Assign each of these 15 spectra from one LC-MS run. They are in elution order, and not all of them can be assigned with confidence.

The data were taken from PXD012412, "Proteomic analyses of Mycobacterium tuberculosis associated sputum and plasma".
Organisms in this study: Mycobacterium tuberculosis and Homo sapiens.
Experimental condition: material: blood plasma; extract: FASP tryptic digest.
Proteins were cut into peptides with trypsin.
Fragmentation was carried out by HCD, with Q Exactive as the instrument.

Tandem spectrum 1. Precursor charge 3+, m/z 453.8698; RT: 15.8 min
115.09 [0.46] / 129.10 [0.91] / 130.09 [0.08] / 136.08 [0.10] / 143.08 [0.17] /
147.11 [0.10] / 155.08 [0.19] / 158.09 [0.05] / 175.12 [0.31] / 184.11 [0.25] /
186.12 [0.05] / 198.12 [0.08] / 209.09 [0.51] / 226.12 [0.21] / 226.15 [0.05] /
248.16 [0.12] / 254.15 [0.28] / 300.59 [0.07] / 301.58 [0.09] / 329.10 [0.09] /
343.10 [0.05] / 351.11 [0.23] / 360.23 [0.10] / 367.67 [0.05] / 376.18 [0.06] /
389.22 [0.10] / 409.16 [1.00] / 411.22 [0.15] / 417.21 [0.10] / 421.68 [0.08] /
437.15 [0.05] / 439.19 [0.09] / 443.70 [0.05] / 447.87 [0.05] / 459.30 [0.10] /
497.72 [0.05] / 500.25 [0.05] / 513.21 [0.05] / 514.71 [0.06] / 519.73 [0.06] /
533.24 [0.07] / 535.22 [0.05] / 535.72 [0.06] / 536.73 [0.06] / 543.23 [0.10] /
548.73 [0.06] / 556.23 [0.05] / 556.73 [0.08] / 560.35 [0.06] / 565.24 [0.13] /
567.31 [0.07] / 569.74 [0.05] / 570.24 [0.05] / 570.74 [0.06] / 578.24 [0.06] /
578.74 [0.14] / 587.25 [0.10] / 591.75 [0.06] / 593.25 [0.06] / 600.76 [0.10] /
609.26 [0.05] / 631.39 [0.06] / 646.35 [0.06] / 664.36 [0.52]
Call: AATGEC[Carbamidomethyl]TATVGKR and a calcium ion in place of two protons (+37.947 Da), position not fixed by the fragments
Match confidence: 90%
Fragment assignments:
m/z 115.09: a2
m/z 143.08: b2
m/z 158.09: y1-NH3
m/z 175.12: y1
m/z 226.12: b3-H2O
m/z 360.23: y3
m/z 447.87: parent-H2O^3
m/z 459.30: y4
m/z 560.35: y5
m/z 593.25: b12^2
m/z 600.76: y11-NH3^2
m/z 609.26: y11^2
m/z 631.39: y6

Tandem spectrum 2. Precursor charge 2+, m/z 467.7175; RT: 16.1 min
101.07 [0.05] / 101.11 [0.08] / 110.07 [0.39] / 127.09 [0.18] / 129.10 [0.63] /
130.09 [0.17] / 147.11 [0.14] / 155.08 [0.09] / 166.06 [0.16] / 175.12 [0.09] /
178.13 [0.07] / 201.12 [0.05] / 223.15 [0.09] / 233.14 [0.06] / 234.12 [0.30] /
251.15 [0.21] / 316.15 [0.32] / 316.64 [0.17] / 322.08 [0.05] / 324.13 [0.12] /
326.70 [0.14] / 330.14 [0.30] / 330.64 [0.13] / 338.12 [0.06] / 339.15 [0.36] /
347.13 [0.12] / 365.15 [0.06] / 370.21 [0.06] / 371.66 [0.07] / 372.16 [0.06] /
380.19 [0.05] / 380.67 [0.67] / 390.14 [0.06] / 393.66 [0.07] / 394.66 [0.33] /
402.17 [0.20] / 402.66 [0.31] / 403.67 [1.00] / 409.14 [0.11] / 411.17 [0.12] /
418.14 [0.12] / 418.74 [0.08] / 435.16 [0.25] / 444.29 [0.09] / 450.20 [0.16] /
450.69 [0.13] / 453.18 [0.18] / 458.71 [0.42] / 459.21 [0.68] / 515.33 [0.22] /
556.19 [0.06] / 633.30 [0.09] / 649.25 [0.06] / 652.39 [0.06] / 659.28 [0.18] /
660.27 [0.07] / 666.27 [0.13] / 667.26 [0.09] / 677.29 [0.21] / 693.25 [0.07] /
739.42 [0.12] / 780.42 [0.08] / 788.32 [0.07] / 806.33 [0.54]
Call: LHELQEK with a calcium ion in place of two protons (+37.947 Da) (unlocalised)
Match confidence: 90%
Fragment assignments:
m/z 101.07: imm(Q)
m/z 101.11: imm(K)
m/z 110.07: imm(H)
m/z 129.10: y1-H2O
m/z 130.09: y1-NH3
m/z 147.11: y1
m/z 223.15: a2
m/z 233.14: b2-H2O
m/z 251.15: b2
m/z 330.14: b5^2
m/z 390.14: a3
m/z 394.66: b6^2
m/z 402.17: y6-H2O^2
m/z 402.66: y6-NH3^2
m/z 409.14: internal-E[Cation:Ca]LQ
m/z 411.17: y6^2
m/z 418.14: b3
m/z 458.71: parent-H2O^2
m/z 459.21: parent-NH3^2
m/z 659.28: b5
m/z 666.27: y5-H2O
m/z 667.26: y5-NH3
m/z 788.32: b6

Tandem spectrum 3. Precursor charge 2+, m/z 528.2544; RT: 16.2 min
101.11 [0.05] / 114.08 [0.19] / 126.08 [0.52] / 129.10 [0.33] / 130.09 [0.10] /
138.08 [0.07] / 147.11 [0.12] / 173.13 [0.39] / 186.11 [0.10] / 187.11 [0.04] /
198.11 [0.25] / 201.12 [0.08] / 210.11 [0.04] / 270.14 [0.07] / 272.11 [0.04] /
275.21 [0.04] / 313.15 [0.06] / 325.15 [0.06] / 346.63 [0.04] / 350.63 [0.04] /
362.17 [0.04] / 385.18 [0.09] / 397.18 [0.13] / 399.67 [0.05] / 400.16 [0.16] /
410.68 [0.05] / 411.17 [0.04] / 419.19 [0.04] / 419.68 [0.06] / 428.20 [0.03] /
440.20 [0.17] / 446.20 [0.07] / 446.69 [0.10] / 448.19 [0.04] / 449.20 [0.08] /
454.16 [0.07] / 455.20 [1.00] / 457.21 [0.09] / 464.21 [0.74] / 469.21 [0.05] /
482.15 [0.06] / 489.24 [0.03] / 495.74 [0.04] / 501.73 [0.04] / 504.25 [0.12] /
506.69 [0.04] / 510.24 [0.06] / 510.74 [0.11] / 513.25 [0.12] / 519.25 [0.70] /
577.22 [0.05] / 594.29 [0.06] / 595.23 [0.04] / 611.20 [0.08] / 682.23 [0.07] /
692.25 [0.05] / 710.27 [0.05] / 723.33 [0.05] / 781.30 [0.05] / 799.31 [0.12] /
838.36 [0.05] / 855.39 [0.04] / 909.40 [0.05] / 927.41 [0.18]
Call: SLNEEAVKK + a calcium ion in place of two protons (+37.947 Da) (site open)
Match confidence: 90%
Fragment assignments:
m/z 101.11: imm(K)
m/z 129.10: y1-H2O
m/z 130.09: y1-NH3
m/z 147.11: y1
m/z 173.13: a2
m/z 201.12: b2
m/z 275.21: y2
m/z 362.17: y6-H2O^2
m/z 419.19: y7-H2O^2
m/z 419.68: y7-NH3^2
m/z 428.20: y7^2
m/z 446.20: b8-H2O^2
m/z 446.69: b8-NH3^2
m/z 454.16: a4
m/z 455.20: b8^2
m/z 482.15: b4
m/z 519.25: parent-H2O^2
m/z 611.20: b5
m/z 682.23: b6
m/z 723.33: y6-H2O
m/z 781.30: b7
m/z 838.36: y7-NH3
m/z 855.39: y7
m/z 909.40: b8

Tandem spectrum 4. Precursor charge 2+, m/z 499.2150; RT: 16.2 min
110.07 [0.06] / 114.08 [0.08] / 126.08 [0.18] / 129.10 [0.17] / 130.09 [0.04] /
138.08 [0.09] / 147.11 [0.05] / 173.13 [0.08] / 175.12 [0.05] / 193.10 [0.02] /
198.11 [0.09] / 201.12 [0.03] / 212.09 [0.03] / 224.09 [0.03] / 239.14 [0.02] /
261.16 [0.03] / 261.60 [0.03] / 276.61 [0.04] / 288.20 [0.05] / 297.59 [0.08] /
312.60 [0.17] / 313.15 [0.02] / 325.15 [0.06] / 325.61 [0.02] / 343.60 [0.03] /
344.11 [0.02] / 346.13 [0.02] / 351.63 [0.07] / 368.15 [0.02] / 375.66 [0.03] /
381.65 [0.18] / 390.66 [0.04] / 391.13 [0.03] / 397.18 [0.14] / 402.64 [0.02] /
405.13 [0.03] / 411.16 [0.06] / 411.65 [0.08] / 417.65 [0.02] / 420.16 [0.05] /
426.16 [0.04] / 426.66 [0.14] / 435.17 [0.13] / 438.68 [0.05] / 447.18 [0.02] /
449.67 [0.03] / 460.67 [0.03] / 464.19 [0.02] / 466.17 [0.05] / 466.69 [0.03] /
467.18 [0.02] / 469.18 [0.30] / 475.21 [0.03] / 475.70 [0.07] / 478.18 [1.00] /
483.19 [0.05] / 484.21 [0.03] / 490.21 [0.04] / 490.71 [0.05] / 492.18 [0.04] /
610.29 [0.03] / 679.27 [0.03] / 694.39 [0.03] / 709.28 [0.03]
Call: not identified

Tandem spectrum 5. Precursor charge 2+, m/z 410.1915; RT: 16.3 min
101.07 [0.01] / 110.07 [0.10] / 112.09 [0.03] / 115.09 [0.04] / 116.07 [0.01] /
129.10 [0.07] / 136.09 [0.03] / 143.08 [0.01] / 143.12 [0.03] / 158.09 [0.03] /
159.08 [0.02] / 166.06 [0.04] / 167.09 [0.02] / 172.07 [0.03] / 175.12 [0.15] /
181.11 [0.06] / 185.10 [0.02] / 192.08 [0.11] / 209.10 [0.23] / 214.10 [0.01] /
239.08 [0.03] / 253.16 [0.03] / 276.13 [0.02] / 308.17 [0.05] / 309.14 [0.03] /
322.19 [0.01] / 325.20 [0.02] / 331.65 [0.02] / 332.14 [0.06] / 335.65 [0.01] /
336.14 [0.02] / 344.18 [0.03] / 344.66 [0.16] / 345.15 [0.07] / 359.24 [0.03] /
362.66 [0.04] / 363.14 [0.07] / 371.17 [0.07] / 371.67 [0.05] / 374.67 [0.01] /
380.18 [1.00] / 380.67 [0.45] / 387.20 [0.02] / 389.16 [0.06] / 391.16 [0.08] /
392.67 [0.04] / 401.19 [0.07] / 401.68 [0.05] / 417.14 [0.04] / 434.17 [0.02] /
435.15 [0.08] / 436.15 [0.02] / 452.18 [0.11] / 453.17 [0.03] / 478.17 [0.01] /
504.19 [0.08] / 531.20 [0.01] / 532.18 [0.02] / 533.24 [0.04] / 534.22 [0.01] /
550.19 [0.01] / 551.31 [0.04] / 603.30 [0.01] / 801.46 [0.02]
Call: AHVDALR + a calcium ion in place of two protons (+37.947 Da) (site open)
Match confidence: 90%
Fragment assignments:
m/z 110.07: imm(H)
m/z 112.09: imm(R-NH3)
m/z 158.09: y1-NH3
m/z 175.12: y1
m/z 181.11: a2
m/z 209.10: b2
m/z 308.17: b3
m/z 359.24: y3
m/z 374.67: y6^2
m/z 401.19: parent-H2O^2
m/z 401.68: parent-NH3^2
m/z 504.19: a5
m/z 532.18: b5

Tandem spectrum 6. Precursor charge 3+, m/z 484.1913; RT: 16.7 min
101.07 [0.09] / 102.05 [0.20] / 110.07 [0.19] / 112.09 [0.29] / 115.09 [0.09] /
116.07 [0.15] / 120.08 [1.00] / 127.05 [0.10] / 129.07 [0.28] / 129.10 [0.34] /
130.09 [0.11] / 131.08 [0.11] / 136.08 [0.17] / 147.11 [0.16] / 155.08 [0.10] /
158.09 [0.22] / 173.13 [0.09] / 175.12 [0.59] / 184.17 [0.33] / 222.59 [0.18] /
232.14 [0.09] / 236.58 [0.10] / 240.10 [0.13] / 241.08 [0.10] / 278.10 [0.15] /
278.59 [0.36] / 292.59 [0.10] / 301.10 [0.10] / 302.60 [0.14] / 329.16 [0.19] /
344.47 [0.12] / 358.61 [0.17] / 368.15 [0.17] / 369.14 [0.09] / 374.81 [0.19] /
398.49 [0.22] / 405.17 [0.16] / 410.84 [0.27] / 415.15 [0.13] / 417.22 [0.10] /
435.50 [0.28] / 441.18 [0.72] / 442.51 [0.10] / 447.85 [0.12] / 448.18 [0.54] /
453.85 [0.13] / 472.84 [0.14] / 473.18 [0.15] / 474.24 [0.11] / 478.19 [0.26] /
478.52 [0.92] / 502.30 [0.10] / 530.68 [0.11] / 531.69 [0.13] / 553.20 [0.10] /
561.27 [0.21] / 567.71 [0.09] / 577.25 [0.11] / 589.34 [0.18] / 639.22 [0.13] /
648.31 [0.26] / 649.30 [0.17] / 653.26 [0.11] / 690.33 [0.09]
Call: EQAPHC[Carbamidomethyl]IC[Carbamidomethyl]ANGR and a calcium ion in place of two protons (+37.947 Da), position not fixed by the fragments
Match confidence: 90%
Fragment assignments:
m/z 101.07: imm(Q)
m/z 110.07: imm(H)
m/z 112.09: imm(R-NH3)
m/z 158.09: y1-NH3
m/z 175.12: y1
m/z 232.14: y2
m/z 292.59: b5-NH3^2
m/z 301.10: b5^2
m/z 329.16: y3-NH3
m/z 417.22: y4
m/z 478.19: parent-H2O^3
m/z 478.52: parent-NH3^3
m/z 553.20: b9^2
m/z 577.25: y5
m/z 690.33: y6

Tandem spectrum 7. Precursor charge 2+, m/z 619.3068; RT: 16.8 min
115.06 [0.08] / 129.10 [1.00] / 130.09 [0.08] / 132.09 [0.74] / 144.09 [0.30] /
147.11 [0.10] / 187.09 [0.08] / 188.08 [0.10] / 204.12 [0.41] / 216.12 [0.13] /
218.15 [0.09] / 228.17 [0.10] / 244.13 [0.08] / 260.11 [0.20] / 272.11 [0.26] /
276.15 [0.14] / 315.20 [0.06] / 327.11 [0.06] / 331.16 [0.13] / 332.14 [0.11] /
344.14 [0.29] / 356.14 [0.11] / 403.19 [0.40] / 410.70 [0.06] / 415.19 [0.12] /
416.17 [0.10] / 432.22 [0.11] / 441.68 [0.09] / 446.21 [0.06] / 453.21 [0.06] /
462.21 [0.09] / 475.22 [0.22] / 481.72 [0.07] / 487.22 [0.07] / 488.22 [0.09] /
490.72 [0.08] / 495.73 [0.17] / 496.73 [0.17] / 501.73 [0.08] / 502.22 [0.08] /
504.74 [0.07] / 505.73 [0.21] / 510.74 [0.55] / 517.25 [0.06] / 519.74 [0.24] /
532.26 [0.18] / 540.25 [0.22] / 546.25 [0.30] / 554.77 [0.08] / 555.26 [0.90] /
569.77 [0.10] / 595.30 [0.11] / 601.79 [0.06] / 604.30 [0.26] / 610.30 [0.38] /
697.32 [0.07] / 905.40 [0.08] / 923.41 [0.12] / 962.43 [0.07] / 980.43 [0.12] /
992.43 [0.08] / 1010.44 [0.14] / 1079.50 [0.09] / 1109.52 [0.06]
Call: no reliable match

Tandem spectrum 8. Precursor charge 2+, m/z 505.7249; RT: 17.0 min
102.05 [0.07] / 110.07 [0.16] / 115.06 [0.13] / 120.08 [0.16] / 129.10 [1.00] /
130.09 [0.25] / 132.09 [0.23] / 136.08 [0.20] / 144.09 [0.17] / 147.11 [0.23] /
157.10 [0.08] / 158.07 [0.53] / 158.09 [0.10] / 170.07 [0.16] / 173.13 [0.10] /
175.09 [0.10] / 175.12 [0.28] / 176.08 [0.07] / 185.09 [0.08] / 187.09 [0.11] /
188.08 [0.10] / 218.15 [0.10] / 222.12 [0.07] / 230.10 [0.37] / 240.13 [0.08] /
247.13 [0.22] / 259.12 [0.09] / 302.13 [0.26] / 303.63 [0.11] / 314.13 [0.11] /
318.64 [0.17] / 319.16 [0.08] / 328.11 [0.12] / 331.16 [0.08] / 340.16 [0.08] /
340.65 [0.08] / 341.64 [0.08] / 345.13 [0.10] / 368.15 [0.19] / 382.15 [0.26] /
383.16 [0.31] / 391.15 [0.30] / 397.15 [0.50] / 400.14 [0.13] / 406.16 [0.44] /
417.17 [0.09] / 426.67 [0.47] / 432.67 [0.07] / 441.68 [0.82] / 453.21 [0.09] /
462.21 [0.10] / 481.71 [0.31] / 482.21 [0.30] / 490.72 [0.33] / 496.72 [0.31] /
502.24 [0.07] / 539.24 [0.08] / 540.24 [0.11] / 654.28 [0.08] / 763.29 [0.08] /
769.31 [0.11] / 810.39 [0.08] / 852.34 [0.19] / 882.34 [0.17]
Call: SPELQAEAK and a calcium ion in place of two protons (+37.947 Da), position not fixed by the fragments
Match confidence: 40%
Fragment assignments:
m/z 102.05: imm(E)
m/z 129.10: y1-H2O
m/z 130.09: y1-NH3
m/z 147.11: y1
m/z 157.10: a2
m/z 185.09: b2
m/z 218.15: y2
m/z 453.21: y8-H2O^2
m/z 462.21: y8^2
m/z 496.72: parent-H2O^2

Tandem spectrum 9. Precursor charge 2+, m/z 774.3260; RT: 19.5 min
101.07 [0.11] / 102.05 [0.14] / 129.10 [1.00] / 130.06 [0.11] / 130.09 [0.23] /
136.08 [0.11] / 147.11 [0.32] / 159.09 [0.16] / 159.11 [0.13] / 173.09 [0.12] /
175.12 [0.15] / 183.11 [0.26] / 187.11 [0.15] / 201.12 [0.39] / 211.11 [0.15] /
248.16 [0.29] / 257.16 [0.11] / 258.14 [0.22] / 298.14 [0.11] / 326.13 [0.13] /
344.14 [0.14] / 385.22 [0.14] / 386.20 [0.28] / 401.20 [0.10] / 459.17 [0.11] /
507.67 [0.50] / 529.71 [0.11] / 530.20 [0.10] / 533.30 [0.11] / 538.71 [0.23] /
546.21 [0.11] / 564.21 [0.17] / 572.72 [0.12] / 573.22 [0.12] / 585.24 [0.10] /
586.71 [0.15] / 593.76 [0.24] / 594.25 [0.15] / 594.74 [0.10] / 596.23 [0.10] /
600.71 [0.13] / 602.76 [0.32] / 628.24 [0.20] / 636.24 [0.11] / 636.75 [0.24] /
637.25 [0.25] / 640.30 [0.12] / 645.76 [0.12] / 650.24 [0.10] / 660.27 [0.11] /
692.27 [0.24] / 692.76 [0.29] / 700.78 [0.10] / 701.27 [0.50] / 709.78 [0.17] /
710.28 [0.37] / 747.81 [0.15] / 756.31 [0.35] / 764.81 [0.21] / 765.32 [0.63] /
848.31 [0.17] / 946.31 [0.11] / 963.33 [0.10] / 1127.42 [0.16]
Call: EVDLKDYEDQQK with a calcium ion in place of two protons (+37.947 Da) (unlocalised)
Match confidence: 90%
Fragment assignments:
m/z 101.07: imm(Q)
m/z 102.05: a1
m/z 129.10: y1-H2O
m/z 130.09: y1-NH3
m/z 136.08: imm(Y)
m/z 147.11: y1
m/z 201.12: a2
m/z 211.11: b2-H2O
m/z 257.16: y2-H2O
m/z 258.14: y2-NH3
m/z 326.13: b3-H2O
m/z 344.14: b3
m/z 385.22: y3-H2O
m/z 386.20: y3-NH3
m/z 546.21: y8^2
m/z 564.21: b9-H2O^2
m/z 573.22: b9^2
m/z 593.76: y9-H2O^2
m/z 594.25: y9-NH3^2
m/z 602.76: y9^2
m/z 628.24: b10-H2O^2
m/z 637.25: b10^2
m/z 660.27: y10^2
m/z 692.27: b11-H2O^2
m/z 692.76: b11-NH3^2
m/z 701.27: b11^2
m/z 765.32: parent-H2O^2
m/z 848.31: y6
m/z 946.31: y7-NH3
m/z 963.33: y7
m/z 1127.42: b9-H2O

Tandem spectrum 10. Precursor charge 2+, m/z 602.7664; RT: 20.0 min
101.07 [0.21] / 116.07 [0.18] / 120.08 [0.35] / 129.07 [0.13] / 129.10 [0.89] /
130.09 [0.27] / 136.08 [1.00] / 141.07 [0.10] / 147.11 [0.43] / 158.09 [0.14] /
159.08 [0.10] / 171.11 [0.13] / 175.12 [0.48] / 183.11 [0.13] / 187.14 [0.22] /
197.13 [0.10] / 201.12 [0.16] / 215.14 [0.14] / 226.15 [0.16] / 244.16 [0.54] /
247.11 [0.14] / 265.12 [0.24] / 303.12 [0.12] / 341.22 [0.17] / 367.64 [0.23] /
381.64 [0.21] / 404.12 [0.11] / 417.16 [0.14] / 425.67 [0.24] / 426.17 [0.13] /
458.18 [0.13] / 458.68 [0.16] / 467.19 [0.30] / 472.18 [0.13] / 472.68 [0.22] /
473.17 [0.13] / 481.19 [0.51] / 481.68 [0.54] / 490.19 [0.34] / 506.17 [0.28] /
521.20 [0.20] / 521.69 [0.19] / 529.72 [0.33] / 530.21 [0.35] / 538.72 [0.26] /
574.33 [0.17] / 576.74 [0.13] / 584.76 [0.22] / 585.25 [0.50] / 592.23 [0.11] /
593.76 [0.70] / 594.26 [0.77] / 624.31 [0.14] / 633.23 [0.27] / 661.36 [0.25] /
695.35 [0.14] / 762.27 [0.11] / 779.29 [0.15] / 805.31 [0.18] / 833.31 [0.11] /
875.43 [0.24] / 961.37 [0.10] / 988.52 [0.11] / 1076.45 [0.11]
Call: QGYFVEAQPK and a calcium ion in place of two protons (+37.947 Da), position not fixed by the fragments
Match confidence: 40%
Fragment assignments:
m/z 101.07: a1
m/z 120.08: imm(F)
m/z 129.10: y1-H2O
m/z 130.09: y1-NH3
m/z 136.08: imm(Y)
m/z 147.11: y1
m/z 158.09: a2
m/z 226.15: y2-H2O
m/z 244.16: y2
m/z 592.23: y5-H2O
m/z 593.76: parent-H2O^2
m/z 594.26: parent-NH3^2
m/z 762.27: b6
m/z 805.31: a7
m/z 833.31: b7
m/z 961.37: b8

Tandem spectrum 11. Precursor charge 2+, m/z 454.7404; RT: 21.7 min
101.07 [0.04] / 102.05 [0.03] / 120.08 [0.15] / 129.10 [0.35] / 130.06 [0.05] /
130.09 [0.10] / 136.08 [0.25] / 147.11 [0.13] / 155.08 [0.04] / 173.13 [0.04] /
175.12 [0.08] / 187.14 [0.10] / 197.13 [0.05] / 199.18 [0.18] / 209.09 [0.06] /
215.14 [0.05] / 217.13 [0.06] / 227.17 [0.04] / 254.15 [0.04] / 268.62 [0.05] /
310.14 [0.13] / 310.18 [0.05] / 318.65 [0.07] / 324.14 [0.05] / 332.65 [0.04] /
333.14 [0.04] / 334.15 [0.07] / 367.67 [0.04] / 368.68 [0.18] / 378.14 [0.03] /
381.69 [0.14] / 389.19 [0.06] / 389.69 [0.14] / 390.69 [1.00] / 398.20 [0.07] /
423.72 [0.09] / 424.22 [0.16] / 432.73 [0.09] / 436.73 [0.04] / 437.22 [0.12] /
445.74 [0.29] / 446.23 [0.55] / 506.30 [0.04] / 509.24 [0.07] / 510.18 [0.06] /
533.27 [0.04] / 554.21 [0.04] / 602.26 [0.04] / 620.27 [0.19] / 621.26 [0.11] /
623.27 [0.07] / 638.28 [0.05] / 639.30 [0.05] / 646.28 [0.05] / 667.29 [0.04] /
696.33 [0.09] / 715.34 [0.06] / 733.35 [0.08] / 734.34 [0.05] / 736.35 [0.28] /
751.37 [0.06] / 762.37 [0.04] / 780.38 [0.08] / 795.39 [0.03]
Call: unassigned

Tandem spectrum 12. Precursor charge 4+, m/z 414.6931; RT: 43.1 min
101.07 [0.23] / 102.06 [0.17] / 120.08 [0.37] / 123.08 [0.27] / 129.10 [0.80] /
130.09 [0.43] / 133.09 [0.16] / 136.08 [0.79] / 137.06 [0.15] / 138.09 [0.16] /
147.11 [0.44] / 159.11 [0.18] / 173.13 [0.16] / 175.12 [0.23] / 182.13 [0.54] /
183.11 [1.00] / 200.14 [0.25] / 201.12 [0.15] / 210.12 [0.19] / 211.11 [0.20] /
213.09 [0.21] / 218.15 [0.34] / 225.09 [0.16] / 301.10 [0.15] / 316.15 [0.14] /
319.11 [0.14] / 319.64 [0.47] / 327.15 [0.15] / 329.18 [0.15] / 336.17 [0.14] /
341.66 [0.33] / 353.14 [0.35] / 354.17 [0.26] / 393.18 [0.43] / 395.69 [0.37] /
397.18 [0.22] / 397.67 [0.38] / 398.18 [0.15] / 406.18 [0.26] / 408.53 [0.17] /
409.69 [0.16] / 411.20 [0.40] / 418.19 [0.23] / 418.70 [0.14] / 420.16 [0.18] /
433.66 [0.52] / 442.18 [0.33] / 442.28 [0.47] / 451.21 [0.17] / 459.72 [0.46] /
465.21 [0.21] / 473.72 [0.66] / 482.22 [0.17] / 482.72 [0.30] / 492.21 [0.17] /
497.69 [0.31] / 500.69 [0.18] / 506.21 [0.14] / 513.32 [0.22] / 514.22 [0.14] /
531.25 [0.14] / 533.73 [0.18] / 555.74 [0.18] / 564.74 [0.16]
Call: QVGSGVTTDQVQAEAK with a calcium ion in place of two protons (+37.947 Da) (unlocalised)
Match confidence: 40%
Fragment assignments:
m/z 101.07: a1
m/z 129.10: y1-H2O
m/z 130.09: y1-NH3
m/z 147.11: y1
m/z 200.14: a2
m/z 201.12: y2-NH3
m/z 210.12: b2-H2O
m/z 211.11: b2-NH3
m/z 218.15: y2
m/z 354.17: b4-H2O
m/z 397.18: y7-H2O^2
m/z 397.67: y7-NH3^2
m/z 406.18: y7^2
m/z 411.20: b5-H2O
m/z 514.22: y9^2
m/z 555.74: y10-H2O^2
m/z 564.74: y10^2

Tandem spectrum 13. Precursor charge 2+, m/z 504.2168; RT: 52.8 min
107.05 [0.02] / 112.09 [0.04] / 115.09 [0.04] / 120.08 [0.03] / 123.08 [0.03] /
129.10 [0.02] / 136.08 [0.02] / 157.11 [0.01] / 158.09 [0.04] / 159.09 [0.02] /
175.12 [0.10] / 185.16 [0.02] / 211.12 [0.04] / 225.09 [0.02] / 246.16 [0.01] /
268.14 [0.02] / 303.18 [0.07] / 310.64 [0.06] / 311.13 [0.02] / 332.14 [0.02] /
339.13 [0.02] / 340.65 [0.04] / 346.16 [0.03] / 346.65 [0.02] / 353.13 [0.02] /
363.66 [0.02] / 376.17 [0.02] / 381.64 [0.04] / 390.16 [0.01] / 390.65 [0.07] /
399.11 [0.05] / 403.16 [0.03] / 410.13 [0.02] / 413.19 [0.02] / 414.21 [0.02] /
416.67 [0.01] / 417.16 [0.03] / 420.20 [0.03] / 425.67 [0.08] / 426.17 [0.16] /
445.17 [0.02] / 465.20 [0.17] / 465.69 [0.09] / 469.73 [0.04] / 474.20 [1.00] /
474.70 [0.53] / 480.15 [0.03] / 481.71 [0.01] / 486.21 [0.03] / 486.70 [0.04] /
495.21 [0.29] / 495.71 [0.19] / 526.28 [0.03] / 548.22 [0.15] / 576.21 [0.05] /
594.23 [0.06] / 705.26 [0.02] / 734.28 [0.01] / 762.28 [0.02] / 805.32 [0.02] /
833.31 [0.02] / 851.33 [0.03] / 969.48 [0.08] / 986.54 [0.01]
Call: no confident match

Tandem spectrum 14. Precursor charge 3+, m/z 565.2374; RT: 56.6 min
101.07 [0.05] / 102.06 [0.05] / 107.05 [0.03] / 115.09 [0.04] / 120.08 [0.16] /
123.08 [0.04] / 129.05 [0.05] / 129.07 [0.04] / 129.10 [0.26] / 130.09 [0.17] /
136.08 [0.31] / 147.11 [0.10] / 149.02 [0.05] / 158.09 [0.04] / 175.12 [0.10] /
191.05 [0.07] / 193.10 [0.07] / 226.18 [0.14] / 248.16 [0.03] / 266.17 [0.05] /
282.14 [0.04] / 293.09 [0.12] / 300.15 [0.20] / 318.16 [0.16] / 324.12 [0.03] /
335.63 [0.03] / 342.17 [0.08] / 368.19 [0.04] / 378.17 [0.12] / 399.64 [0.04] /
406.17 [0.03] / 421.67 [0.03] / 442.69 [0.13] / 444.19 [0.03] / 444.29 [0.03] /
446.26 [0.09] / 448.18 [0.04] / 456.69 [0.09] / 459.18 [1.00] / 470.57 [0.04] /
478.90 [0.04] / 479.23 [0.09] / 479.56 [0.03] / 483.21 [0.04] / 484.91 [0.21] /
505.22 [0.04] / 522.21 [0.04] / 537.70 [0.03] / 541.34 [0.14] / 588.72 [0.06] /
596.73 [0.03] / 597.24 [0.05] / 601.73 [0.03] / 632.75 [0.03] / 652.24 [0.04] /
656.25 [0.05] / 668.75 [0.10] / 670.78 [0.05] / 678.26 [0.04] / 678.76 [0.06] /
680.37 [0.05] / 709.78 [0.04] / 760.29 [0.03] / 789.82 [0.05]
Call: KPEEEGSAHQDTAEK with a potassium ion in place of a proton (+37.956 Da); the site is not settled
Match confidence: 30%
Fragment assignments:
m/z 101.07: imm(Q)
m/z 102.06: imm(E)
m/z 129.10: y1-H2O
m/z 130.09: y1-NH3
m/z 147.11: y1
m/z 406.17: b8-NH3^2
m/z 483.21: b9^2
m/z 596.73: y11-H2O^2
m/z 709.78: b13^2

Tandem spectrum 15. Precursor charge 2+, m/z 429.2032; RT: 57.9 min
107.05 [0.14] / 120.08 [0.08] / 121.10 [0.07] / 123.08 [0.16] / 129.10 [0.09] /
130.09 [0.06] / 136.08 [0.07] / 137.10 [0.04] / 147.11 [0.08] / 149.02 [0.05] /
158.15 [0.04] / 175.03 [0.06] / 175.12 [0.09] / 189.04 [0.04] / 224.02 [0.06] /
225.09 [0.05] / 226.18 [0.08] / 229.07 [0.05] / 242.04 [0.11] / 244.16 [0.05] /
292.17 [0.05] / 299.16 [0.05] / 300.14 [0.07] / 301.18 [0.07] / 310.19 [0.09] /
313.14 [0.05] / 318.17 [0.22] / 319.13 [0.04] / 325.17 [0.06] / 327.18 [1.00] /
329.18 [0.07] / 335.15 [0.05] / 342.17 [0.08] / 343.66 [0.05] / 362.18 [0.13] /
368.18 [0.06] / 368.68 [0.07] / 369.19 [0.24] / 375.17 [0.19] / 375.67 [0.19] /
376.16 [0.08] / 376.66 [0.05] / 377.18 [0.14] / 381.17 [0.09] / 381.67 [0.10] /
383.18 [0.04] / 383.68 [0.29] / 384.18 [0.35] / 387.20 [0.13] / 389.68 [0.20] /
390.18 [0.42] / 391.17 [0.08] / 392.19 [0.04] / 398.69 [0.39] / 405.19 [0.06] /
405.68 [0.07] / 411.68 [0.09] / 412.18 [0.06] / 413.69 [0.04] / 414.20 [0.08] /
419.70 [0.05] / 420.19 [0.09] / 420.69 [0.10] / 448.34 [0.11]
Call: not identified